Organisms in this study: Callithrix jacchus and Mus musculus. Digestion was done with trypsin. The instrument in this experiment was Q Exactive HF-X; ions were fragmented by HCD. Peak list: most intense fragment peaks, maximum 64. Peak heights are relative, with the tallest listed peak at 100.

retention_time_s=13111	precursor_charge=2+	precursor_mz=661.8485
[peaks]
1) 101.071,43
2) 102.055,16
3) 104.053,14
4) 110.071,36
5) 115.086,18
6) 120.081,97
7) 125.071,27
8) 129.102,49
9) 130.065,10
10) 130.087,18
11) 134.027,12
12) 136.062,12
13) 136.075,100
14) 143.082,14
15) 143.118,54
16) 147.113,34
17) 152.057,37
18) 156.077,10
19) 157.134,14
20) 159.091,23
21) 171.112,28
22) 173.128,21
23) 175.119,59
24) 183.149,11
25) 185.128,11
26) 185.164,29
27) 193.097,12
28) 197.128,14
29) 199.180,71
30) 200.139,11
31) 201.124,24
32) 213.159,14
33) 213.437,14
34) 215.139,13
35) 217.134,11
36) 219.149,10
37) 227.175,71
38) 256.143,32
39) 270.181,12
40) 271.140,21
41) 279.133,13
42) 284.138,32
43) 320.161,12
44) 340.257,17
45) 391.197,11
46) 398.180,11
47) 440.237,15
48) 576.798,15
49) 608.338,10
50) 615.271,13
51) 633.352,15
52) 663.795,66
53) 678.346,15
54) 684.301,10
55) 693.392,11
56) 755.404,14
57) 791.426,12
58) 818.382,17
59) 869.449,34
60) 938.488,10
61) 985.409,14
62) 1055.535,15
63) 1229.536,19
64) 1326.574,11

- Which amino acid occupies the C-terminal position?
  Lysine, written K.

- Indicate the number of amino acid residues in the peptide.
  It contains 11 residues.

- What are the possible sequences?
  GIPWNFTFNVK
Confidence in the match: near certain
Other contenders: none found

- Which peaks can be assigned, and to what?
  120.08 -> imm F; 129.10 -> y1-18; 130.09 -> y1-17; 143.12 -> a2; 147.11 -> y1; 159.09 -> imm W; 171.11 -> b2; 398.18 -> internal PWN; 576.80 -> y9^2; 608.34 -> y5; 755.40 -> y6; 869.45 -> y7; 1055.54 -> y8

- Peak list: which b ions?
  b2.

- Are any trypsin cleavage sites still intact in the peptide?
  Zero.

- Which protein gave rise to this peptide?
  Protein 4.1 (EPB41, U3F3W9, Callithrix jacchus), residues 277 to 287.

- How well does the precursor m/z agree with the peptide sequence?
  +0.4 ppm, based on a calculated m/z of 661.8482.